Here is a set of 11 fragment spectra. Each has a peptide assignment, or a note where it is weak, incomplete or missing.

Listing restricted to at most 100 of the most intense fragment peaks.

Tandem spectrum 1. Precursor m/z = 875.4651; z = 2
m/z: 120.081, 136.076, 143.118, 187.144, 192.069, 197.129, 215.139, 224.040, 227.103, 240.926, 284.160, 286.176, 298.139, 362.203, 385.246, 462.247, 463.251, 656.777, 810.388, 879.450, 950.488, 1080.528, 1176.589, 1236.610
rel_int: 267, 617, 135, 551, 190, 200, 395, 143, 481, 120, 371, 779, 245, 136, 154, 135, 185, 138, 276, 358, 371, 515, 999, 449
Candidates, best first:
1) TIAVQGVGNVAYNLC[+71.0371]R at M+1 | 90%
Annotated peaks: 136.076 -> Y immonium, 187.144 -> a2+, 197.129 -> b2-H2O+, 215.139 -> b2+, 286.176 -> b3+, 385.246 -> b4+, 462.247 -> y3+, 810.388 -> y6+, 1080.528 -> y9+, 1236.610 -> y11+

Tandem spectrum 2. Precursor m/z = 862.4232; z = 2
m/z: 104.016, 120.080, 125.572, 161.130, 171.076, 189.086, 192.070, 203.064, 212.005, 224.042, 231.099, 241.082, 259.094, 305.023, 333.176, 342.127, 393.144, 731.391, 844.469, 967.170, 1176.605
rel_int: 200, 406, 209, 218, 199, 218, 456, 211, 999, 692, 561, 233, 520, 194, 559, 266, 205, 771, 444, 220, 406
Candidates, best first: not identified

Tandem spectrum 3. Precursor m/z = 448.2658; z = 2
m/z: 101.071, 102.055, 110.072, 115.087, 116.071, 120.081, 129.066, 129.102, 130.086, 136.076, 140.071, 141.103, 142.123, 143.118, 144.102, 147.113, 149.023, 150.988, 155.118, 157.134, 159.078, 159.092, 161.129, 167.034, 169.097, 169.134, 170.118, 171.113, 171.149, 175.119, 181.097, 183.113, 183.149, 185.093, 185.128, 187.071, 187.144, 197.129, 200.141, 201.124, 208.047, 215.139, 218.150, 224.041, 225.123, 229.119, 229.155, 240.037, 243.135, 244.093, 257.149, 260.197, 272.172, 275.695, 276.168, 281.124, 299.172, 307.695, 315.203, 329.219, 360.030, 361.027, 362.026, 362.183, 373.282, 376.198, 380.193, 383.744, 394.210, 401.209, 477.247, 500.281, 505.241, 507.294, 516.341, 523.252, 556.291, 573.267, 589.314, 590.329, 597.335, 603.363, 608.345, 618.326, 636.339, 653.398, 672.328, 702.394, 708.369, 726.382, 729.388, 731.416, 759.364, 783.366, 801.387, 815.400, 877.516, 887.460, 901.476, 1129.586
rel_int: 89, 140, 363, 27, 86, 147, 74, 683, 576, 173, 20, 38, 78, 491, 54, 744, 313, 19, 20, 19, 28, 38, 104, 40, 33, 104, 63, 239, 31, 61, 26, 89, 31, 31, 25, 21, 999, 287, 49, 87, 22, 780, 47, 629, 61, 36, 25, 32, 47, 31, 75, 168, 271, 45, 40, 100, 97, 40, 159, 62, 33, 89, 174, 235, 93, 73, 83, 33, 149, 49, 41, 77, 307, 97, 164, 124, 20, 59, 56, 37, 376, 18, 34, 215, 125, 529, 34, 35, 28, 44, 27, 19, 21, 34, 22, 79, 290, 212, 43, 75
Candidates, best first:
1) EIHE[+14.0157]LIK | 90%
Annotated peaks: 102.055 -> a1+, 110.072 -> H immonium, 129.102 -> y1-H2O+, 130.086 -> y1-NH3+, 147.113 -> y1+, 215.139 -> a2+, 225.123 -> b2-H2O+, 243.135 -> b2+, 260.197 -> y2+, 362.183 -> b3-H2O+, 373.282 -> y3+, 376.198 -> internal-IHE[+14.0157]-H2O, 380.193 -> b3+, 383.744 -> y6++, 394.210 -> internal-IHE[+14.0157], 505.241 -> b4-H2O+, 507.294 -> internal-IHE[+14.0157]L, 516.341 -> y4+, 523.252 -> b4+, 608.345 -> a5+, 618.326 -> b5-H2O+, 636.339 -> b5+, 653.398 -> y5+, 731.416 -> b6-H2O+

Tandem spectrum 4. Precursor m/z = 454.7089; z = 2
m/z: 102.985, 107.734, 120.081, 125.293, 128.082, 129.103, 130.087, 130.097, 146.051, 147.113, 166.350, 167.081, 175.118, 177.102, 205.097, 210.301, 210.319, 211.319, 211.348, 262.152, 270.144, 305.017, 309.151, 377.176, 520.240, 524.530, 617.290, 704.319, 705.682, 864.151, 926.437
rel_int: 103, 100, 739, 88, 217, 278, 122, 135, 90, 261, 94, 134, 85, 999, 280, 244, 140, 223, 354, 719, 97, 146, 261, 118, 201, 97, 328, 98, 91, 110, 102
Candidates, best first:
1) GFSPE[+14.0157]DSR | 85%
Annotated peaks: 120.081 -> F immonium, 175.118 -> y1+, 177.102 -> a2+, 205.097 -> b2+, 262.152 -> y2+, 309.151 -> y5++, 377.176 -> y3+, 520.240 -> y4+, 617.290 -> y5+, 704.319 -> y6+

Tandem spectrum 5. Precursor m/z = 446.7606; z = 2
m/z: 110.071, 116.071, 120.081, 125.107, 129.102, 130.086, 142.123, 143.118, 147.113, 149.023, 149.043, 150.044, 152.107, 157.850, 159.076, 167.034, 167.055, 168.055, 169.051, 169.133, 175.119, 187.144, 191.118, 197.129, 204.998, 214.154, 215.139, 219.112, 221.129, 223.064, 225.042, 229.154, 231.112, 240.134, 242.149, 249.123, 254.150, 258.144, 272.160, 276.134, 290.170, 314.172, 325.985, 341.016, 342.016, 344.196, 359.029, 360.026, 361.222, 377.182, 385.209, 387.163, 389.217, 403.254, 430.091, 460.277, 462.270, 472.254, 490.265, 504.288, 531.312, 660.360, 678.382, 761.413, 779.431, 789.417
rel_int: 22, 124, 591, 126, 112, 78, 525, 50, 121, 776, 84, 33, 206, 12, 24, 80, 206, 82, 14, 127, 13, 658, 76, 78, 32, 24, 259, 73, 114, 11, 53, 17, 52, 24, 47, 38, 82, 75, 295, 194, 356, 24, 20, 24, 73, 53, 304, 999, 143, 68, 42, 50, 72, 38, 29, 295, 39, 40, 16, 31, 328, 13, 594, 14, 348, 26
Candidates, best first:
1) LTFAGIE[+14.0157]K | 90%
Annotated peaks: 120.081 -> F immonium, 129.102 -> y1-H2O+, 130.086 -> y1-NH3+, 147.113 -> y1+, 187.144 -> a2+, 191.118 -> internal-FA-CO, 197.129 -> b2-H2O+, 215.139 -> b2+, 219.112 -> internal-FA, 221.129 -> internal-TF-CO, 231.112 -> internal-TF-H2O, 242.149 -> internal-AGI, 249.123 -> internal-TF, 272.160 -> y2-H2O+, 276.134 -> internal-FAG, 290.170 -> y2+, 314.172 -> internal-GIE[+14.0157], 344.196 -> b3-H2O+, 377.182 -> internal-TFAG, 385.209 -> internal-AGIE[+14.0157], 389.217 -> internal-FAGI, 403.254 -> y3+, 460.277 -> y4+, 462.270 -> a5+, 472.254 -> b5-H2O+, 490.265 -> b5+, 531.312 -> y5+, 678.382 -> y6+, 761.413 -> y7-H2O+, 779.431 -> y7+

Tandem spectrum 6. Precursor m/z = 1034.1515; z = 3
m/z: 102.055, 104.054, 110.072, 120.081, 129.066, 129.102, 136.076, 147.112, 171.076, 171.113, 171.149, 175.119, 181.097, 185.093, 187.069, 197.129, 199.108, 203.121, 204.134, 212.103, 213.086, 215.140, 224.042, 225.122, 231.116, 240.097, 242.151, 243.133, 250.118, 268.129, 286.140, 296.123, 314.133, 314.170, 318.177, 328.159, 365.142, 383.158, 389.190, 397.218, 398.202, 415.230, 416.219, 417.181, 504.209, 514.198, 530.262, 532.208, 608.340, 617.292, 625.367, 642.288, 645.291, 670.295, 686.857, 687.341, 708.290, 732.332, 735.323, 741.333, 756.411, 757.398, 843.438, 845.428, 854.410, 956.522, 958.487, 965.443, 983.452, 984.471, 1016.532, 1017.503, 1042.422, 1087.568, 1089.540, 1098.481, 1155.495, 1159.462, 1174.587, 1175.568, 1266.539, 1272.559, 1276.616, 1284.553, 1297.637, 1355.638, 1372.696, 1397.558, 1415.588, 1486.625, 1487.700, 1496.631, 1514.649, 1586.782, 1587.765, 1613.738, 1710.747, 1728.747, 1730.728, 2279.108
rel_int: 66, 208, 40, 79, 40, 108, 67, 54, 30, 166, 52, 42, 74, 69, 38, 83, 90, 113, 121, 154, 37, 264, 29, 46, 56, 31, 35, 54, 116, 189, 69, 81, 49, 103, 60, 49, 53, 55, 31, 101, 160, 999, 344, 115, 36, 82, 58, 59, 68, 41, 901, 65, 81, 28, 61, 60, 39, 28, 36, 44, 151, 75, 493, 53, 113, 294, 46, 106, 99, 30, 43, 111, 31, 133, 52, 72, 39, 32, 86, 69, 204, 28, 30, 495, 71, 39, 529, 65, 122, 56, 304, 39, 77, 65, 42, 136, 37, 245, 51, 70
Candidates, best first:
1) EIGGNVHFEN[+0.9840]GEMVVDPTSMISMPLPNGK | 99%
Annotated peaks: 102.055 -> a1+, 104.054 -> M immonium, 110.072 -> H immonium, 120.081 -> F immonium, 129.102 -> y1-H2O+, 147.112 -> y1+, 171.113 -> internal-IG, 181.097 -> internal-PT-H2O, 185.093 -> internal-DP-CO, 187.069 -> internal-GE, 199.108 -> internal-PT, 203.121 -> internal-MV-CO, 204.134 -> y2+, 212.103 -> internal-PN, 213.086 -> internal-DP, 215.140 -> a2+, 225.122 -> b2-H2O+, 231.116 -> internal-MV, 243.133 -> b2+, 268.129 -> internal-PTS-H2O, 286.140 -> internal-PTS, 296.123 -> internal-DPT-H2O, 314.133 -> internal-DPT, 314.170 -> internal-VVD, 318.177 -> y3+, 328.159 -> internal-GGNV, 397.218 -> y4-H2O+, 398.202 -> y4-NH3+, 415.230 -> y4+, 417.181 -> internal-GEMV, 530.262 -> internal-PTSMI, 608.340 -> y6-NH3+, 617.292 -> internal-PTSMIS, 625.367 -> y6+, 686.857 -> y13++, 708.290 -> b13++, 756.411 -> y7+, 843.438 -> y8+, 854.410 -> b8+, 956.522 -> y9+, 965.443 -> b9-H2O+, 983.452 -> b9+, 1087.568 -> y10+, 1098.481 -> b10+, 1155.495 -> b11+, 1174.587 -> y11+, 1266.539 -> b12-H2O+, 1284.553 -> b12+, 1372.696 -> y13+, 1397.558 -> b13-H2O+, 1415.588 -> b13+, 1487.700 -> y14+, 1496.631 -> b14-H2O+, 1514.649 -> b14+, 1586.782 -> y15+, 1613.738 -> b15+, 1710.747 -> b16-H2O+, 1728.747 -> b16+

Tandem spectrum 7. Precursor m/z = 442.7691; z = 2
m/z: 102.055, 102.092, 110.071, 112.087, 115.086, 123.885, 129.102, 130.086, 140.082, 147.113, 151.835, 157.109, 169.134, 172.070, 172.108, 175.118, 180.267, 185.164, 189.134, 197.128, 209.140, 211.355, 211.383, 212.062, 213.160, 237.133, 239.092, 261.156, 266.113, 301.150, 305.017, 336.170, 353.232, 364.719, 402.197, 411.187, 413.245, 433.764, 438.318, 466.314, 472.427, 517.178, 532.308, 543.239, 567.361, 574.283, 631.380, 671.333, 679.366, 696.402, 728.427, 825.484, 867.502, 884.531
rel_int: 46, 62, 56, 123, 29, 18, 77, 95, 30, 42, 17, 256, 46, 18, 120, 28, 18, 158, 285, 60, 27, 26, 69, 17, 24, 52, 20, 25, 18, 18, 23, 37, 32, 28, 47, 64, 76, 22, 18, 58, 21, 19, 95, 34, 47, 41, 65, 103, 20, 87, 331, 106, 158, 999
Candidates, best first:
1) RPVITER[+14.0157] | 90%
Annotated peaks: 102.055 -> E immonium, 112.087 -> R-NH3 immonium, 172.108 -> y1-NH3+, 189.134 -> y1+, 237.133 -> b2-NH3+, 301.150 -> y2-NH3+, 353.232 -> b3+, 364.719 -> y6++, 402.197 -> y3-NH3+, 433.764 -> p-H2O++, 438.318 -> a4+, 466.314 -> b4+, 532.308 -> y4+, 567.361 -> b5+, 631.380 -> y5+, 696.402 -> b6+, 728.427 -> y6+, 884.531 -> p+

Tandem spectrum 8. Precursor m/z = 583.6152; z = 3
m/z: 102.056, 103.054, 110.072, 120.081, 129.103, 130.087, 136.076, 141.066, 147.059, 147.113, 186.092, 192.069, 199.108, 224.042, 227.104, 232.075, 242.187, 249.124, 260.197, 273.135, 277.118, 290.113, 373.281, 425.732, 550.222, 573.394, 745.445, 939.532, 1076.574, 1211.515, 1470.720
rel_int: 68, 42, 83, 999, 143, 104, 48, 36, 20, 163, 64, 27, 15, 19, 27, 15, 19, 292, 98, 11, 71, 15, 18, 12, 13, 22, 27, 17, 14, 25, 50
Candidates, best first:
1) FEGC[+71.0371]YHGHGDSLLIK at M+2 | 90%
Annotated peaks: 102.056 -> E immonium, 110.072 -> H immonium, 120.081 -> F immonium, 129.103 -> y1-H2O+, 130.087 -> y1-NH3+, 136.076 -> Y immonium, 147.113 -> y1+, 232.075 -> internal-GC[+71.0371], 242.187 -> y2-H2O+, 249.124 -> a2+, 260.197 -> y2+, 277.118 -> b2+, 373.281 -> y3+, 573.394 -> y5+, 745.445 -> y7+, 939.532 -> y9+, 1470.720 -> y13+

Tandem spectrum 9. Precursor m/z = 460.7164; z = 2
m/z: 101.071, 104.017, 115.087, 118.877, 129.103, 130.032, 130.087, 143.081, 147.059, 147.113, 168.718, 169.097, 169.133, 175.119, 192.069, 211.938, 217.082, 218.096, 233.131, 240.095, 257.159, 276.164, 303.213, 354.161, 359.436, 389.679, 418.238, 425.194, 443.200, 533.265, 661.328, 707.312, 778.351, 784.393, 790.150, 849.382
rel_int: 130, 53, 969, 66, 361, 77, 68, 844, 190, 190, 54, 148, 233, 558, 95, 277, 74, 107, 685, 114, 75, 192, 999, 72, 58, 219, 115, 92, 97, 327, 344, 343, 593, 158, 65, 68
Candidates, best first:
1) AAAC[+71.0371]DDKR | 90%
Annotated peaks: 115.087 -> a2+, 143.081 -> b2+, 175.119 -> y1+, 303.213 -> y2+, 354.161 -> y5++, 389.679 -> y6++, 418.238 -> y3+, 425.194 -> y7++, 533.265 -> y4+, 707.312 -> y5+, 778.351 -> y6+, 849.382 -> y7+

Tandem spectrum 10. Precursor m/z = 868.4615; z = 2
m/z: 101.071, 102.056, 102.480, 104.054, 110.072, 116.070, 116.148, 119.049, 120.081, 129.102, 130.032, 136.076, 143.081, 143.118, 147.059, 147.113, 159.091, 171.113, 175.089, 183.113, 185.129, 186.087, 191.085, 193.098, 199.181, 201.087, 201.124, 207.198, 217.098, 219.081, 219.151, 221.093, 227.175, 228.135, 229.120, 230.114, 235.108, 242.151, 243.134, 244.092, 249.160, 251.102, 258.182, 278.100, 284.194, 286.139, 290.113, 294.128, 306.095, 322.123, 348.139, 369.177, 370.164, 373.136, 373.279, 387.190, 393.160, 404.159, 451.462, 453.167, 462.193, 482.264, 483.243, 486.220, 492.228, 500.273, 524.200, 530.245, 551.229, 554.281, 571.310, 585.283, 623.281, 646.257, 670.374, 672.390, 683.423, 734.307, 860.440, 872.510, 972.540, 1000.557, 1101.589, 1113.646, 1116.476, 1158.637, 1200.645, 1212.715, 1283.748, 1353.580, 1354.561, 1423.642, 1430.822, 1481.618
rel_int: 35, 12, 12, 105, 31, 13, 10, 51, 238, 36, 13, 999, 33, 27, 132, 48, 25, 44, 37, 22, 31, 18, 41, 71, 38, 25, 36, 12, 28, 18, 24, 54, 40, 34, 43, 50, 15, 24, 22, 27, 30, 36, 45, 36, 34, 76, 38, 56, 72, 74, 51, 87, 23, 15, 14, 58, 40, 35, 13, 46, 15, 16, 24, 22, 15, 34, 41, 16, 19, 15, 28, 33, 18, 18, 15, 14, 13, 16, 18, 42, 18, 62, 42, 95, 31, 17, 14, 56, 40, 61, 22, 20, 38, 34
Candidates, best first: unknown

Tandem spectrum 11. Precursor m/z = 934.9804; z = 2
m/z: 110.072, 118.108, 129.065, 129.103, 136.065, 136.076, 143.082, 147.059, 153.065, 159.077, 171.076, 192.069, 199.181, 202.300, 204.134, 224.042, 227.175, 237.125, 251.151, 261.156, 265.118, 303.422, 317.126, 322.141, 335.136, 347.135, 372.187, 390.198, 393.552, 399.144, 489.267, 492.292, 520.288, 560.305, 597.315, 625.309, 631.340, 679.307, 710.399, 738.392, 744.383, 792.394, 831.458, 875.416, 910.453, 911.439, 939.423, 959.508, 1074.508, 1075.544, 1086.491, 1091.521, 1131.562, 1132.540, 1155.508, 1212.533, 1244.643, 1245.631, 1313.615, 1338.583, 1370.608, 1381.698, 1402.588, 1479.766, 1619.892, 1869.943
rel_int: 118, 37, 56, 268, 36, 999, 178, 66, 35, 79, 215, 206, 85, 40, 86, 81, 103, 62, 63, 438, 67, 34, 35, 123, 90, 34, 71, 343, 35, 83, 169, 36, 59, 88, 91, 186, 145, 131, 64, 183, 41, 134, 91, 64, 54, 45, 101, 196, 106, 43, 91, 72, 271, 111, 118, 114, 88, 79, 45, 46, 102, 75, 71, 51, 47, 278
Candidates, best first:
1) LISC[+71.0371]HLGN[+0.9840]GASIAAVEGGK | 90%
Annotated peaks: 110.072 -> H immonium, 129.103 -> y1-H2O+, 199.181 -> a2+, 204.134 -> y2+, 227.175 -> b2+, 261.156 -> y3+, 372.187 -> y4-H2O+, 390.198 -> y4+, 399.144 -> internal-SC[+71.0371]H, 489.267 -> y5+, 560.305 -> y6+, 597.315 -> a5+, 625.309 -> b5+, 631.340 -> y7+, 710.399 -> a6+, 738.392 -> b6+, 831.458 -> y9+, 910.453 -> b8+, 959.508 -> y11+, 1131.562 -> y13+, 1244.643 -> y14+, 1381.698 -> y15+, 1479.766 -> b15+

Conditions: This one is from Bacillus subtilis subsp. subtilis str. 168. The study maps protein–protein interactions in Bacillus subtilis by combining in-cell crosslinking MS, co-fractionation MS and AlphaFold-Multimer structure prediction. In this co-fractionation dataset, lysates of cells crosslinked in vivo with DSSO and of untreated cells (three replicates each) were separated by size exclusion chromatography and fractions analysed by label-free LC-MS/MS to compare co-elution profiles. Digestion was done with trypsin. Recorded on Q Exactive.